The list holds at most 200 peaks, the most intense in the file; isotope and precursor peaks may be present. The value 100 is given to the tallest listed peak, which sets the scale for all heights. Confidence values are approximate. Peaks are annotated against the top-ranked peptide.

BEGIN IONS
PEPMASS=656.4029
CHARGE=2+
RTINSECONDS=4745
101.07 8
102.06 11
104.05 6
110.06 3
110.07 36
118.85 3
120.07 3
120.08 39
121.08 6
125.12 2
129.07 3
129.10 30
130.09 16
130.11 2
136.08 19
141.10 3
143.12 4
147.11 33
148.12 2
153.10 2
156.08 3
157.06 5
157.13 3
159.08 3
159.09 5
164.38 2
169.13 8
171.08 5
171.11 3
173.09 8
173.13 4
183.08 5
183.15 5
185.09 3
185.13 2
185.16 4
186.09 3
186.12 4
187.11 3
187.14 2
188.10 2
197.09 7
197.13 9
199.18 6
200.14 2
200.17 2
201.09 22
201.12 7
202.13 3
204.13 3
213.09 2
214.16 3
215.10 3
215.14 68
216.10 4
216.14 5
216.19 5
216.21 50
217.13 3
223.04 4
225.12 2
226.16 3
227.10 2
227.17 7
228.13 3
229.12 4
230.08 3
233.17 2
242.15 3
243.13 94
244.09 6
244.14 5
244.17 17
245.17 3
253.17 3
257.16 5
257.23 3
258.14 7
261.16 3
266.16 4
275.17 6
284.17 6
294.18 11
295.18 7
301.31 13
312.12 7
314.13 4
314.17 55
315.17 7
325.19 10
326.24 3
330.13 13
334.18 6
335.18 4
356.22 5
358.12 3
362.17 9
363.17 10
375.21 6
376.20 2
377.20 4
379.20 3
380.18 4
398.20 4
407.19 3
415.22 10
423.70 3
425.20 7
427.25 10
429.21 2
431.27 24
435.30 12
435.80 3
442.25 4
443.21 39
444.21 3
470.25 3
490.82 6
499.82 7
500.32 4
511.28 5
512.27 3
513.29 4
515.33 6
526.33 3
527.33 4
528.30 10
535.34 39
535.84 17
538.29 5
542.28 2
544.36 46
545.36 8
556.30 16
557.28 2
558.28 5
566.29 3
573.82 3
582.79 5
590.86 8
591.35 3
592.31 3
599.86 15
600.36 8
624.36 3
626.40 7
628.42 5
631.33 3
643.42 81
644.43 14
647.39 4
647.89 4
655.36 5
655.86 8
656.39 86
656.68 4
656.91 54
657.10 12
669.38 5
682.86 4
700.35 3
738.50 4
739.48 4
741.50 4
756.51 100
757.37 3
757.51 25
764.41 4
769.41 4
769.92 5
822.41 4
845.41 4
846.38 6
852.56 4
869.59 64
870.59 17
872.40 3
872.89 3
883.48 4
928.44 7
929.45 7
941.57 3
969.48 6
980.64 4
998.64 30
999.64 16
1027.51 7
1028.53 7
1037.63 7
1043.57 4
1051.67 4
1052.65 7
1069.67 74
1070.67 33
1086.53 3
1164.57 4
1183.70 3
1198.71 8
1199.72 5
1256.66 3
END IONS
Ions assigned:
immonium Q 101.07
immonium E 102.06
y(1)-H2O 129.10
y(1)-NH3 130.09
y(1)-H2O 13C 130.11
y(1) 147.11
y(1) 13C 148.12
int(EA-CO) 173.09
int(EA-H2O) 183.08
int(LL-CO) 199.18
int(EA) 201.09
a(2) 215.14
a(2) 13C 216.14
b(2)-H2O 225.12
int(LL) 227.17
b(2) 243.13
b(2) 13C 244.14
y(2)-H2O 257.16
y(2)-NH3 258.14
y(2) 275.17
int(EAE-H2O) 312.12
b(3) 314.17
int(LLV) 326.24
int(EAE) 330.13
int(ELL) 356.22
a(4) 415.22
b(4)-H2O 425.20
int(AELL) 427.25
y(3) 431.27
y(7)²⁺ 435.30
b(4) 443.21
b(4) 13C 444.21
y(8)-H2O²⁺ 490.82
y(8)²⁺ 499.82
y(8)²⁺ 13C 500.32
y(9)-H2O²⁺ 526.33
y(4)-NH3 527.33
a(5) 528.30
y(9)²⁺ 535.34
y(9)²⁺ 13C 535.84
b(5)-H2O 538.29
y(4) 544.36
y(4) 13C 545.36
b(5) 556.30
y(10)-H2O²⁺ 590.86
y(10)-H2O²⁺ 13C 591.35
y(10)²⁺ 599.86
y(10)²⁺ 13C 600.36
y(5)-NH3 626.40
y(5) 643.42
y(5) 13C 644.43
p-H2O²⁺ 647.39
p-NH3²⁺ 647.89
b(6) 669.38
y(6)-NH3 739.48
y(6) 756.51
y(6) 13C 757.51
y(7)-NH3 852.56
y(7) 869.59
y(7) 13C 870.59
y(8) 998.64
y(8) 13C 999.64
b(9) 1037.63
y(9)-H2O 1051.67
y(9)-NH3 1052.65
y(9) 1069.67
y(9) 13C 1070.67
y(10) 1198.71
y(10) 13C 1199.72
Leading candidate: LEAELLVLRQK
Probability: 0.99
Calculated mass: 1310.7922 Da | Error: -0.7 ppm | Intensity explained: 60% | Bond coverage: 10 of 10 | From protein: Neurofilament light polypeptide (Nefl, P08551) | Protein positions: 118-128 | Organism: Mus musculus | Measured neutral mass: 1310.791 Da | Peptide ends: one end was not made by the enzyme | Residues the ladder does not order: none

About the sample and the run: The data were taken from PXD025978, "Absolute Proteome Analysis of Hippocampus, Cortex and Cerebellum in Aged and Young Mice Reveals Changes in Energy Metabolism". Biological source: Mus musculus. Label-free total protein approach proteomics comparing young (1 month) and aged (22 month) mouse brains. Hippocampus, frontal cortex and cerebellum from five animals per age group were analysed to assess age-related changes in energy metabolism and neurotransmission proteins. Sample conditions: strain: C57BL/10J; extract: SDS lysate, MED FASP LysC and trypsin digest. Protein digestion was performed with trypsin. The instrument in this experiment was Q Exactive HF; ions were fragmented by HCD.